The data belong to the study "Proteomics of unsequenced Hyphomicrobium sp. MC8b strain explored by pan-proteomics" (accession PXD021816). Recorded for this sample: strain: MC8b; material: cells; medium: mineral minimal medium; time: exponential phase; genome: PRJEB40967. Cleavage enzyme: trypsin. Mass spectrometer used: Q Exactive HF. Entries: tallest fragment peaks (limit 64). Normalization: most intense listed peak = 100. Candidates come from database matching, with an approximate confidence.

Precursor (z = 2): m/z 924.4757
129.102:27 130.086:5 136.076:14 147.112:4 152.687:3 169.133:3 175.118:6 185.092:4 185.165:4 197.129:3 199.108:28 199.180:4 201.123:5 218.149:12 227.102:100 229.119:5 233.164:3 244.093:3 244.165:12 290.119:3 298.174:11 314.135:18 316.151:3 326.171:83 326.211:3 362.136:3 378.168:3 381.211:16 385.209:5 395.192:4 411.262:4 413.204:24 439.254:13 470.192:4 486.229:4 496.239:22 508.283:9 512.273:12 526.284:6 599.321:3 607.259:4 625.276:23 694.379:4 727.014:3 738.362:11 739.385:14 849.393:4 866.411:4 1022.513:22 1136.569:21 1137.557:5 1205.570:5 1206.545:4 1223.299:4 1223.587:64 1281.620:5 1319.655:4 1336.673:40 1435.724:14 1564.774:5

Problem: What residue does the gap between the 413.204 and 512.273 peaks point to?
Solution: Here the gap is 99.069, a match for valine (V) with its residue mass of 99.068.

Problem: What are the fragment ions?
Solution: 147.112 (y1+), 218.149 (y2+), 381.211 (y3+), 496.239 (y4+), 625.276 (y5+), 738.362 (y6+), 866.411 (y7+), 1022.513 (y9+), 1136.569 (y10+), 1223.587 (y11+), 1336.673 (y12+), 1435.724 (y13+), 1564.774 (y14+), 413.204 (b4+), 512.273 (b5+), 129.102 (y1-H2O+), 130.086 (y1-NH3+), 201.123 (y2-NH3+), 849.393 (y7-NH3+), 1205.570 (y11-H2O+), 1206.545 (y11-NH3+), 1319.655 (y12-NH3+), 395.192 (b4-H2O+), 694.379 (b7-H2O+), 385.209 (a4+), 185.092 (SP internal), 199.108 (PE-CO internal), 227.102 (PE internal), 229.119 (EV internal), 314.135 (SPE internal), 326.171 (PEV internal), 439.254 (PEVL internal), 526.284 (PEVLS internal), 136.076 (immonium Y)

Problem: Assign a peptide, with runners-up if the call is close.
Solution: VSPEVLSNVGQIEDYAK
Confidence: 98%

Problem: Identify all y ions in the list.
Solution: y1, y2, y3, y4, y5, y6, y7, y9, y10, y11, y12, y13 and y14.